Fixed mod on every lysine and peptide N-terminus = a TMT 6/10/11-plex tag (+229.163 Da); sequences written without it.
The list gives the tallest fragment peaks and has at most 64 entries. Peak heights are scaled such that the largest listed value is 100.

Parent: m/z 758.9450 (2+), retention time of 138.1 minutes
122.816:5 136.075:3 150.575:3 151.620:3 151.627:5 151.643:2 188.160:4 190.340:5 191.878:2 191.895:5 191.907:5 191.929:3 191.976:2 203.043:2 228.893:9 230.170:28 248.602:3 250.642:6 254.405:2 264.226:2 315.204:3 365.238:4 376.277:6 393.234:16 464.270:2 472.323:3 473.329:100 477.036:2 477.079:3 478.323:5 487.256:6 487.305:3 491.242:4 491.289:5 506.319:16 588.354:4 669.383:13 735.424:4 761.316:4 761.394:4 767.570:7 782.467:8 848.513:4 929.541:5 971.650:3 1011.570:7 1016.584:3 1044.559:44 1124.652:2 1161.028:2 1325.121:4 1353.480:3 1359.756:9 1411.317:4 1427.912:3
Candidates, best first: {"YIYLFDPK": "99%"}
Modifications: only the fixed ones | Cleavages seen: 7 of 7 | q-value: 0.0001 | Measured neutral mass: 1515.875 Da
Interpreted peaks:
122.816 5 n/a
136.075 3 Y immonium
150.575 3 n/a
151.620 3 n/a
151.627 5 n/a
151.643 2 n/a
188.160 4 n/a
190.340 5 n/a
191.878 2 n/a
191.895 5 n/a
191.907 5 n/a
191.929 3 n/a
191.976 2 n/a
203.043 2 n/a
228.893 9 n/a
230.170 28 tag ion
248.602 3 n/a
250.642 6 n/a
254.405 2 n/a
264.226 2 n/a
315.204 3 n/a
365.238 4 a1
376.277 6 y1
393.234 16 b1
464.270 2 n/a
472.323 3 n/a
473.329 100 y2
477.036 2 n/a
477.079 3 n/a
478.323 5 a2
487.256 6 n/a
487.305 3 n/a
491.242 4 n/a
491.289 5 n/a
506.319 16 b2
588.354 4 y3
669.383 13 b3
735.424 4 y4
761.316 4 n/a
761.394 4 n/a
767.570 7 n/a
782.467 8 b4
848.513 4 y5
929.541 5 b5
971.650 3 n/a
1011.570 7 y6
1016.584 3 n/a
1044.559 44 b6
1124.652 2 y7
1161.028 2 n/a
1325.121 4 n/a
1353.480 3 n/a
1359.756 9 n/a
1411.317 4 n/a
1427.912 3 n/a

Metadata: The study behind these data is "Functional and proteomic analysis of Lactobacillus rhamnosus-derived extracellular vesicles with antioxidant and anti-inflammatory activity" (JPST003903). Species: Lacticaseibacillus rhamnosus. Recorded for this sample: strain: BS-Pro-8 (KCTC 15876BP); material: bacterial vesicles (extracellular vesicles and cell-derived vesicles, pooled); method: TMT 6-plex, nano-LC C18, Orbitrap Exploris 480; tmt channels: extracellular vesicles and cell-derived vesicles. Digestion protease: trypsin. Fragmentation technique: HCD.